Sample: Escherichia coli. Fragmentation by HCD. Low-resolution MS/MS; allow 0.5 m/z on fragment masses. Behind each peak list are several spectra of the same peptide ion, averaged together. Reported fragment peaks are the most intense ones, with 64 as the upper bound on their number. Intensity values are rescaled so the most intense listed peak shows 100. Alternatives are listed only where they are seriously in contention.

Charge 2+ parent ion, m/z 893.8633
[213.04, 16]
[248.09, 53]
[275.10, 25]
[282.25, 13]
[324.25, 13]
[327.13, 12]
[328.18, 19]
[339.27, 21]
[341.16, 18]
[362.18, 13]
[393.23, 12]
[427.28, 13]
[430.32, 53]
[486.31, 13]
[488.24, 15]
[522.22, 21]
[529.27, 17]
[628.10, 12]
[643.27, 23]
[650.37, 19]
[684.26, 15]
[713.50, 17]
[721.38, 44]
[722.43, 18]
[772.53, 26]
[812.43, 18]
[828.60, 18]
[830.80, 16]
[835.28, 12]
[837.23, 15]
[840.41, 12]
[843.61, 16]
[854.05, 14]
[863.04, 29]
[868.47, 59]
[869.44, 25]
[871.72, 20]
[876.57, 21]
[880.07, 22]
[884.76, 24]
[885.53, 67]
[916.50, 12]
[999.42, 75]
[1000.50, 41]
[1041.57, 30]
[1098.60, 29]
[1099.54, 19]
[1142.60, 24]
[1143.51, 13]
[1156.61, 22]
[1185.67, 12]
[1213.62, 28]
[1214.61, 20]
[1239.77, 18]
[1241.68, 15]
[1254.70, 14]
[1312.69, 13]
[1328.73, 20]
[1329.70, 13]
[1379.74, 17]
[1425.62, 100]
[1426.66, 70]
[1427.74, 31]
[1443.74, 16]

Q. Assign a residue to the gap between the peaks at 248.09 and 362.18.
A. Observed difference: 114.09. Matching residue: asparagine (N). Residue mass: 114.04.

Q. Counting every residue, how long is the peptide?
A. Residues: 15.

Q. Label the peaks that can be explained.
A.
ion	m/z
y3	393.23
y4	522.22
y5	650.37
y6	721.38
y7	868.47
y8	999.42
y9	1098.60
y10	1213.62
y11	1328.73
y12	1425.62
y12^2	713.50
b2	248.09
b3	362.18
p-H2O^2	884.76
y6 M+1	722.43
y7 M+1	869.44
y8 M+1	1000.50
y9 M+1	1099.54
y10 M+1	1214.61
y11 M+1	1329.70
y12 M+1	1426.66

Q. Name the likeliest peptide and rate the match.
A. SC(+57.02)NPDDVMFAQESMR
Chance of being right: 0.99

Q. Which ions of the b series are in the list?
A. b2 and b3.

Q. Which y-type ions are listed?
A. y3, y4, y5, y6, y7, y8, y9, y10, y11 and y12.